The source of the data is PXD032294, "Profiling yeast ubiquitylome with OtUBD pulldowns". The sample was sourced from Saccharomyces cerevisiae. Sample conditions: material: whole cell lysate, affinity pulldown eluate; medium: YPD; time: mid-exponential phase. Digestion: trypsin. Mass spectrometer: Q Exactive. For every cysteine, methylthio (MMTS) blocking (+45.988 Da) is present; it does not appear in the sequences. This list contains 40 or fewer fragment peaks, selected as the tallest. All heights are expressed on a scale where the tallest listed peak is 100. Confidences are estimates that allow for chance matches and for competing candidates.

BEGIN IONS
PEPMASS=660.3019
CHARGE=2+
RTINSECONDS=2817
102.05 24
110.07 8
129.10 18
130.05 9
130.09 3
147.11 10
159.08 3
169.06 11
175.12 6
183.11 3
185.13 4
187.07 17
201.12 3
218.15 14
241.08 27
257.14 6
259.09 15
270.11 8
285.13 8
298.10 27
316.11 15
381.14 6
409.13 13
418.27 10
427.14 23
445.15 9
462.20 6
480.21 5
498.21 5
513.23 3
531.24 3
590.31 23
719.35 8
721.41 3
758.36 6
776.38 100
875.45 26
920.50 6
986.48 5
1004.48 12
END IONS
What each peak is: 147.11: y1+ +K | 218.15: y2+ +A | 418.27: y4+ +SI | 590.31: y6+ +GD | 719.35: y7+ +E | 776.38: y8+ +G | 875.45: y9+ +V | 1004.48: y10+ +E | 187.07: b2+ +EG | 316.11: b3+ +E | 445.15: b4+ +E | 129.10: y1-H2O+ | 130.09: y1-NH3+ | 201.12: y2-NH3+ | 758.36: y8-H2O+ | 986.48: y10-H2O+ | 169.06: b2-H2O+ | 298.10: b3-H2O+ | 427.14: b4-H2O+ | 102.05: a1+ | 159.08: a2+ | 185.13: internal IA | 241.08: internal EE-H2O | 259.09: internal EE
Candidate sequences: {"EGEEVGEGDSIAK": "99%"}
PTMs: none
Chemical formula: C53H86N14O25
Calculated mass: 1318.5889 Da
Mass error: +0.3 ppm
Intensity explained: 81%
Neutral mass: 1318.589 Da
Order taken from the database: E1-G2, G8-D9, S10-I11